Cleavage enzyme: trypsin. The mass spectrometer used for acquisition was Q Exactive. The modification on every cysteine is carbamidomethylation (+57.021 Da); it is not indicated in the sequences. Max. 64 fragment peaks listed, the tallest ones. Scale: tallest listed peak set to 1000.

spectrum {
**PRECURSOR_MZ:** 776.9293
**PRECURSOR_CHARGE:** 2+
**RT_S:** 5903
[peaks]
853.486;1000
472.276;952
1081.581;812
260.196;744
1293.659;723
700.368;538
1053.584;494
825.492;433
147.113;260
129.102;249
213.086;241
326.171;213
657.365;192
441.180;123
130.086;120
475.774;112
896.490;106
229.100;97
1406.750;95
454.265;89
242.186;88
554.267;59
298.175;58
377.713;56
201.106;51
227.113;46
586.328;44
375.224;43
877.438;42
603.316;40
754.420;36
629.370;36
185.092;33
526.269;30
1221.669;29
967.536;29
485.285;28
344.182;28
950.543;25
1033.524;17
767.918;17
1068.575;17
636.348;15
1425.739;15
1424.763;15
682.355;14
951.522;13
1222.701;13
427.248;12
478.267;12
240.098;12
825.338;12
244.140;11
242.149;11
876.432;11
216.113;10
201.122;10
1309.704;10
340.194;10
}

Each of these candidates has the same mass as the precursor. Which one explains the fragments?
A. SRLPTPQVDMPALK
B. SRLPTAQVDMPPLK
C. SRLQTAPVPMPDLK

Candidate C, SRLQTAPVPMPDLK. Ion matches (b and y): 6 for A, 11 for B and 21 for C.

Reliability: very strong, 99%
Peak assignments: 853.486 is b8, 472.276 is y4, 1081.581 is b10, 260.196 is y2, 1293.659 is b12, 700.368 is y6, 1053.584 is a10, 825.492 is a8, 147.113 is y1, 129.102 is y1-H2O, 213.086 is int(PD), 326.171 is int(PDL), 657.365 is b6, 441.180 is int(PMPD), 130.086 is y1-NH3, 475.774 is b9²⁺, 896.490 is y8, 229.100 is int(PM), 1406.750 is b13, 454.265 is y4-H2O, 242.186 is y2-H2O, 554.267 is int(PMPDL), 377.713 is b7²⁺, 201.106 is int(PM-CO), 227.113 is b2-NH3, 586.328 is b5, 375.224 is y3, 603.316 is y5, 754.420 is b7, 629.370 is a6, 185.092 is int(PD-CO), 485.285 is b4, 950.543 is b9, 767.918 is precursor-H2O²⁺, 1068.575 is y10, 682.355 is y6-H2O, 427.248 is b8²⁺, 244.140 is b2, 242.149 is int(LQ), 340.194 is b3-NH3